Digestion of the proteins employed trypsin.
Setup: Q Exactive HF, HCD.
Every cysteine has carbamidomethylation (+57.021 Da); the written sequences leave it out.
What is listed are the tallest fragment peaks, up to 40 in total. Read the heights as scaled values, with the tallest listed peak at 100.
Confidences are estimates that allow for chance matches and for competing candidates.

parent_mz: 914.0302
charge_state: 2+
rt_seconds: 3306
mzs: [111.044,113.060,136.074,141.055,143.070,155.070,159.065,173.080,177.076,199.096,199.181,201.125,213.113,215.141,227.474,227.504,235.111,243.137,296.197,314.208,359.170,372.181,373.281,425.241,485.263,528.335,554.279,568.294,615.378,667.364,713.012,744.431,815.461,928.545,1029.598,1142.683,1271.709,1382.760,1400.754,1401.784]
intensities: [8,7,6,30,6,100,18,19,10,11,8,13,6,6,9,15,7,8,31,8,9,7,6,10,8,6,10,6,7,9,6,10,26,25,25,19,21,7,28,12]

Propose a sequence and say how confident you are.
  LSLLEELTLAENQLLK (prob. 99%)

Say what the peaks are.
b2 (201.125); int. LT (215.141); b3-H2O (296.197); b3 (314.208); y3 (373.281); int. LLEE (485.263); y5 (615.378); b6-H2O (667.364); y6 (744.431); y7 (815.461); y8 (928.545); y9 (1029.598); y10 (1142.683); y11 (1271.709); y12-H2O (1382.760); y12 (1400.754)

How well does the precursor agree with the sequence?
Error +3.2 ppm vs. calculated m/z 914.0273.